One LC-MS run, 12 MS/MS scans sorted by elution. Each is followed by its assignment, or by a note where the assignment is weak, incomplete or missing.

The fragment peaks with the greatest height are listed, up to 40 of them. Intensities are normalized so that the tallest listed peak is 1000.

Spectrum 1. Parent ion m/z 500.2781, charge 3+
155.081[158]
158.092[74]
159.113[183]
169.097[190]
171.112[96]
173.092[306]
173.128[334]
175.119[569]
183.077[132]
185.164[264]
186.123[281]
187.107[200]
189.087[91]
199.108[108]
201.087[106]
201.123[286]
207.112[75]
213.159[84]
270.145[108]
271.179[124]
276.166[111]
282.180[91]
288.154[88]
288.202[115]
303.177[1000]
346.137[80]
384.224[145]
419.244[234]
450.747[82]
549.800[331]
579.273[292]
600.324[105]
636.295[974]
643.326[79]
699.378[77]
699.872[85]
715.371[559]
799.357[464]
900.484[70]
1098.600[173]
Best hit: ISVTPTK[Carboxymethyl]PLSNQR 65%; none of these 35%
Identified fragments: y1+ at 175.119, y2+ at 303.177, y7+ at 900.484, y7++ at 450.747, y9+ at 1098.600, y9++ at 549.800, y10++ at 600.324, b2+ at 201.123, y1-NH3+ at 158.092, b3-H2O+ at 282.180, b7-H2O++ at 384.224, a2+ at 173.128, int(SVT-H2O) at 270.145, int(SVT) at 288.154

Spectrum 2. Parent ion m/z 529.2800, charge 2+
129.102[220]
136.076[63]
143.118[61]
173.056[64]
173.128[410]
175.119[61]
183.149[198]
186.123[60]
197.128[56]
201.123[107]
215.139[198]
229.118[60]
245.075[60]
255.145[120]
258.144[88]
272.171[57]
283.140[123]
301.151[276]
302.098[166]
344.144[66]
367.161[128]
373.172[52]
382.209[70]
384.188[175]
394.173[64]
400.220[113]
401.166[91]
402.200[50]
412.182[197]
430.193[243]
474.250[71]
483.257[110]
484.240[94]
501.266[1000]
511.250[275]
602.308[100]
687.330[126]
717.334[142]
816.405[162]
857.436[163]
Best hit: SLGIADGS[Dehydrated]VEK 25%; SLGIADGSVE[Dehydrated]K 15%; none of these 60%
Identified fragments, assuming the first: y5+ at 501.266, y7+ at 687.330, y9+ at 857.436, b2+ at 201.123, b3+ at 258.144, y1-H2O+ at 129.102, y5-H2O+ at 483.257, y5-NH3+ at 484.240, a2+ at 173.128

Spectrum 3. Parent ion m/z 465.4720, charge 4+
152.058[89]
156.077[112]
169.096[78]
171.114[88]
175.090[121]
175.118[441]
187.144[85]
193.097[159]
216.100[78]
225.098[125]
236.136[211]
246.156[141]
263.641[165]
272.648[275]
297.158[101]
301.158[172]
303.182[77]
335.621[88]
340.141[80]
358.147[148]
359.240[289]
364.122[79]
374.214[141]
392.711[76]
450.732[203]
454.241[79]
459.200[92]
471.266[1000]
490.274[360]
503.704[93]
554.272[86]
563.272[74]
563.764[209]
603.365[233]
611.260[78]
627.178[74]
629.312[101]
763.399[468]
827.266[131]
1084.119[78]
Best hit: GYHTLGSQN[Deamidated]HC[Carbamidomethyl]IMLAR 70%; GYHTLGSQ[Deamidated]NHC[Carbamidomethyl]IMLAR 20%
Identified fragments, assuming the first: y1+ at 175.118, y2+ at 246.156, y3+ at 359.240, y4+ at 490.274, y5+ at 603.365, y6+ at 763.399, y7++ at 450.732, b3+ at 358.147, b4+ at 459.200, b6+ at 629.312, y9-NH3++ at 563.764, b3-H2O+ at 340.141, b5-H2O+ at 554.272, a2+ at 193.097, int(LG) at 171.114, int(SQ) at 216.100

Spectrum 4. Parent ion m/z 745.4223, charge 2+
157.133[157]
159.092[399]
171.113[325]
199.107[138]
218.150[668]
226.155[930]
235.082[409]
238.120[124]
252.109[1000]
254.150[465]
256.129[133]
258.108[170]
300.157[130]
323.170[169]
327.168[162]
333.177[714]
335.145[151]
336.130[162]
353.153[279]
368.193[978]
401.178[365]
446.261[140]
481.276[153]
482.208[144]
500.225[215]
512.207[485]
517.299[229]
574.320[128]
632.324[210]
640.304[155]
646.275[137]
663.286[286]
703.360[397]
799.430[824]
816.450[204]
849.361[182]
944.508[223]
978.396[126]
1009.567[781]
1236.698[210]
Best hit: [Carbamidomethyl]-PVNLPLPQAENLK 40%; none of these 60%
Identified fragments: y5+ at 574.320, y7+ at 799.430, y9+ at 1009.567, y11+ at 1236.698, b2+ at 254.150, b3+ at 368.193, b4+ at 481.276, a2+ at 226.155

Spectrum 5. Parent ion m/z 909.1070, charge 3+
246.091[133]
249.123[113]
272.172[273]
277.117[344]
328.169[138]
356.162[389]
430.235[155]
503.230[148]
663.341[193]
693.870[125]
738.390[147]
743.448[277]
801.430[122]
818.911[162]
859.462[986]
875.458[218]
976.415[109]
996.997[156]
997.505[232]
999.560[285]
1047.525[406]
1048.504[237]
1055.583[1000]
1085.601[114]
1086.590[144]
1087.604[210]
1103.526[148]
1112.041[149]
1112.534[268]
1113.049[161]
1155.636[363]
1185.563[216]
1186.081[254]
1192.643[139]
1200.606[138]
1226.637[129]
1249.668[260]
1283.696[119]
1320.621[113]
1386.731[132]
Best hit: no confident match

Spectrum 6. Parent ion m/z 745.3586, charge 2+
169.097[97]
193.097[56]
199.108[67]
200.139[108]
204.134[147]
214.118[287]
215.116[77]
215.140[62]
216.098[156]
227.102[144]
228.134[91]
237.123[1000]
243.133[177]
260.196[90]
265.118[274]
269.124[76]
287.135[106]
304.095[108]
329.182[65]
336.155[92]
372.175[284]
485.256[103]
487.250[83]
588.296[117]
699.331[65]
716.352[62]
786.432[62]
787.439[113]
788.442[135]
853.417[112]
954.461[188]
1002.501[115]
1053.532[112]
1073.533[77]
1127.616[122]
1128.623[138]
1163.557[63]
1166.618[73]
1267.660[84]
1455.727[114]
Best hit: MGDLAGN[Deamidated]DIGWAIR 50%; none of these 50%
Identified fragments: y9+ at 1002.501, y10+ at 1073.533, b3+ at 304.095

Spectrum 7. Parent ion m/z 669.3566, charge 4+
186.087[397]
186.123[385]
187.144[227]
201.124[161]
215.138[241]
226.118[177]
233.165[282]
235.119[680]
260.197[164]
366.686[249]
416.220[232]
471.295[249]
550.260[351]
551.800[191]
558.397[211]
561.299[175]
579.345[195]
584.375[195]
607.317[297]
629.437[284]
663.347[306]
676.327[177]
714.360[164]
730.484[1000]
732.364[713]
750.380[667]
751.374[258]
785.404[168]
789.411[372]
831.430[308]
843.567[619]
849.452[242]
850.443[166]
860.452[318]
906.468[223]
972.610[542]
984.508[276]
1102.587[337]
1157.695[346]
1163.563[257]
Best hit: KDLLEANAQIFTVQGK[Carboxymethyl]ALDEVASR 25%; K[Carboxymethyl]DLLEANAQIFTVQGKALDEVASR 5%; none of these 70%
Identified fragments, assuming the first: y5+ at 561.299, y6+ at 676.327, y7+ at 789.411, y8+ at 860.452, y16+++ at 607.317, y23+++ at 849.452, b2-H2O+ at 226.118

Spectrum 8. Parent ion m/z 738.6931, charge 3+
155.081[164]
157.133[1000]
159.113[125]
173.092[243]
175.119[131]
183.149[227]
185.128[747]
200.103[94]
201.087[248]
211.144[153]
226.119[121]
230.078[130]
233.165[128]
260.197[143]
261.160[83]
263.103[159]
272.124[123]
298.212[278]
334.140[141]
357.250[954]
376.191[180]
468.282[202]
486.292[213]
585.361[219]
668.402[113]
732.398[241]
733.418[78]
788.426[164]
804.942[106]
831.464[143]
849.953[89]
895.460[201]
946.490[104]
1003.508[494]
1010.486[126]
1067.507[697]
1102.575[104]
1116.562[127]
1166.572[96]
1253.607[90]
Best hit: AIIFDATGN[Deamidated]GSVGDYM[Oxidation]VEPLK 85%; none of these 15%
Identified fragments: y2+ at 260.197, y3+ at 357.250, y4+ at 486.292, y5+ at 585.361, y7+ at 895.460, y8+ at 1010.486, y9+ at 1067.507, y10+ at 1166.572, y11+ at 1253.607, b2+ at 185.128, b3+ at 298.212, b7+ at 732.398, y4-H2O+ at 468.282, y6-CH4SO+ at 668.402, y7-CH4SO+ at 831.464, y8-CH4SO+ at 946.490, y9-CH4SO+ at 1003.508, y10-CH4SO+ at 1102.575, a2+ at 157.133, int(AT-H2O) at 155.081, int(AT) at 173.092, int(PL-CO) at 183.149, int(PL) at 211.144, int(GN[Deamidated]G) at 230.078, int(IF-CO) at 233.165, int(IF) at 261.160, int(FD) at 263.103, int(VGD) at 272.124, int(FDA) at 334.140

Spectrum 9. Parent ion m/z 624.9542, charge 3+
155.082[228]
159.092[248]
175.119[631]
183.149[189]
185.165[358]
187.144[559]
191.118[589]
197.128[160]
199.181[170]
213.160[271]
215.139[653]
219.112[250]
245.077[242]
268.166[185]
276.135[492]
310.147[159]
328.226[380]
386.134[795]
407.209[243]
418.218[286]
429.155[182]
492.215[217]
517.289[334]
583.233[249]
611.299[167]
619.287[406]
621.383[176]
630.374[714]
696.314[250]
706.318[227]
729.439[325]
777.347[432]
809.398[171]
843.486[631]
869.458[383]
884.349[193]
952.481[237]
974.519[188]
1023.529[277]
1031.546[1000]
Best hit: AGNLDFDIVIASPDTMR plus a calcium ion in place of two protons (+37.947 Da), site not determined 40%; none of these 60%
Identified fragments: y1+ at 175.119, y3+ at 407.209, y5+ at 619.287, y5++ at 310.147, y6+ at 706.318, y7+ at 777.347, b8+ at 884.349

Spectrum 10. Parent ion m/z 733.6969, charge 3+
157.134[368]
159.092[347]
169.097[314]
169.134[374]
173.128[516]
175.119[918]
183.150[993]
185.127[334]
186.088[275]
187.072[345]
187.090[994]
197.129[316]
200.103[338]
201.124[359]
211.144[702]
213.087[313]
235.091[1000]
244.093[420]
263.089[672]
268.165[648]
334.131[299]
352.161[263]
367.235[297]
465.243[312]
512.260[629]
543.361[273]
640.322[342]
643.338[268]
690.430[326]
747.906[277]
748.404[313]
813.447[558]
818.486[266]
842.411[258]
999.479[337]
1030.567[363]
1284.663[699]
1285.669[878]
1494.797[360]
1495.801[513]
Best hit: MMAQGADPIGNT[Dehydrated]PDQFAALIR 40%; none of these 60%
Identified fragments: y1+ at 175.119, y5+ at 543.361, y6+ at 690.430, y7+ at 818.486, y9+ at 1030.567, y12+ at 1284.663, y14+ at 1494.797, y14++ at 747.906, b2+ at 263.089, a2+ at 235.091, int(GAD) at 244.093, int(PIG) at 268.165, int(GNT[Dehydrated]P) at 352.161, int(PIGNT[Dehydrated]) at 465.243, y14++ 13C at 748.404, y12+ 13C at 1285.669, y14+ 13C at 1495.801

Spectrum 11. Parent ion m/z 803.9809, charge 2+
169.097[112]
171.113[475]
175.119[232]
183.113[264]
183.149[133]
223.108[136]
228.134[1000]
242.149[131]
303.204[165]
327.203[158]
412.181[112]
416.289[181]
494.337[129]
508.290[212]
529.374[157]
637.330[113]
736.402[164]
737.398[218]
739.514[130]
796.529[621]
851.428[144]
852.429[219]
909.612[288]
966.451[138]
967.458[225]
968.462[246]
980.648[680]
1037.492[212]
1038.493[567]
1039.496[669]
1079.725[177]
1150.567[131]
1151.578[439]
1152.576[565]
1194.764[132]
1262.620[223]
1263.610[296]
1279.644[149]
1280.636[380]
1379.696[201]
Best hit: VAAGNN[Deamidated]VAIGPILLGVK 85%; VAAGN[Deamidated]NVAIGPILLGVK 15%
Identified fragments, assuming the first: y3+ at 303.204, y4+ at 416.289, y5+ at 529.374, y7+ at 739.514, y8+ at 796.529, y9+ at 909.612, y10+ at 980.648, y11+ at 1079.725, y12+ at 1194.764, b2+ at 171.113, b3+ at 242.149, b10-NH3+ at 851.428, int(PILLG) at 494.337

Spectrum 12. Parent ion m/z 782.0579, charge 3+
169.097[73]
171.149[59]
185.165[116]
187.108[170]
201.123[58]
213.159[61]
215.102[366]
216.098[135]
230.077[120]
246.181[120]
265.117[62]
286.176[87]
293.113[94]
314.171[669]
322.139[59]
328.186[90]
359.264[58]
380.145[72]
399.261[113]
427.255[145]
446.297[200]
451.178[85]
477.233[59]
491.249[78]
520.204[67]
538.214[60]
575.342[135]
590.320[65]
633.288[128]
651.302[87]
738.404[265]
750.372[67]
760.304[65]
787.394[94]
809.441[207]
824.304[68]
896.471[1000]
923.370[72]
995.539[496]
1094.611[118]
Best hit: VDVIYTNTDN[Deamidated]NVVSAYESLVK 35%; VDVIYTNTDNN[Deamidated]VVSAYESLVK 35%; VDVIYTN[Deamidated]TDNNVVSAYESLVK 20%
Identified fragments, assuming the first: y2+ at 246.181, y3+ at 359.264, y4+ at 446.297, y5+ at 575.342, y6+ at 738.404, y7+ at 809.441, y8+ at 896.471, y9+ at 995.539, y10+ at 1094.611, b2+ at 215.102, b3+ at 314.171, b4+ at 427.255, b5+ at 590.320, b7-H2O+ at 787.394, a2+ at 187.108, a3+ at 286.176, a4+ at 399.261, int(VI-CO) at 185.165, int(SL) at 201.123, int(VI) at 213.159, int(TN) at 216.098, int(N[Deamidated]N) at 230.077, int(YT) at 265.117, int(YE) at 293.113, int(SAY) at 322.139, int(DVI) at 328.186, int(YES) at 380.145, int(DVIY) at 491.249

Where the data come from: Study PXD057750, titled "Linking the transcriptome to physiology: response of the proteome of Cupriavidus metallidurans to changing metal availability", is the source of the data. Organism(s): Cupriavidus metallidurans CH34. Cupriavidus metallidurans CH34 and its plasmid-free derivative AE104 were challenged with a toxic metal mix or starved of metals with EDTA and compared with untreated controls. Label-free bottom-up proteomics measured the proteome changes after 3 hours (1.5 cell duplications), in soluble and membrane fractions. Proteins were cut into peptides with trypsin. Instrument and fragmentation method: Orbitrap Exploris 480, HCD.